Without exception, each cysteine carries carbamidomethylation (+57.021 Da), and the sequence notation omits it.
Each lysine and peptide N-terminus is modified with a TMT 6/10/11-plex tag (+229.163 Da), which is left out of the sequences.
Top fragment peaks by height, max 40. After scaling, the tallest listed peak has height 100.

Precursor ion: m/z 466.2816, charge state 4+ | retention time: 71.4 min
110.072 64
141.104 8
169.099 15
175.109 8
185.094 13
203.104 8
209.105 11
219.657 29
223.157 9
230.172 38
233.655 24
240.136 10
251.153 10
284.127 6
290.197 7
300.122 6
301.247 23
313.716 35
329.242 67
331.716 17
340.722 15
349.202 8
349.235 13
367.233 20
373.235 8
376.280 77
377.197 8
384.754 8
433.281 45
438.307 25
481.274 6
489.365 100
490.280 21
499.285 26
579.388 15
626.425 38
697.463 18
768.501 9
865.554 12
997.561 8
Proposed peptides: {"VHLTTTDPAAHLK": "almost certain, 99%"}
Elemental formula: C78[13C]8H142N20[15N]2O23; Theoretical neutral mass: 1861.0827 Da; Precursor error: +7.8 ppm; Cleavages seen: 10 of 12; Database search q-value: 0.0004; Protein match: Arsenite-activated ATPase ArsA (Dhaf_1189, B8G132); Location: 356-368; Measured neutral mass: 1861.097 Da
Peak annotations: y2 (489.365); y1 (376.280); b1 (329.242); imm. H (110.072); y6^2+ (433.281); y3 (626.425); whole tag (230.172); y3^2+ (313.716); b7^2+ (499.285); a2 (438.307); b2^2+ (233.655); a1 (301.247); b7-H2O^2+ (490.280); y4 (697.463); b4-H2O^2+ (331.716); b3 (579.388); b4^2+ (340.722); int(PA) (169.099); y4^2+ (349.235); int(TT-H2O) (185.094); y6 (865.554); int(AH) (209.105); int(PAA) (240.136); int(HL) (251.153); y5 (768.501); int(HL-CO) (223.157); int(PA-CO) (141.104); int(PAAH) (377.197); int(TT-CO) (175.109); int(TT) (203.104); b7 (997.561); y5^2+ (384.754); b3^2+ (290.197); int(DPA) (284.127)

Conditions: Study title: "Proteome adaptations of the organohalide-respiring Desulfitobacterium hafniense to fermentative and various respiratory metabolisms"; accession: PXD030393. Sample from Desulfitobacterium hafniense DCB-2. Sample conditions: strain: DCB-2; material: cells; extract: OFF-Gel peptide fraction; fraction: 09. Protease for the digest: trypsin. Instrument: Orbitrap Fusion Lumos, HCD.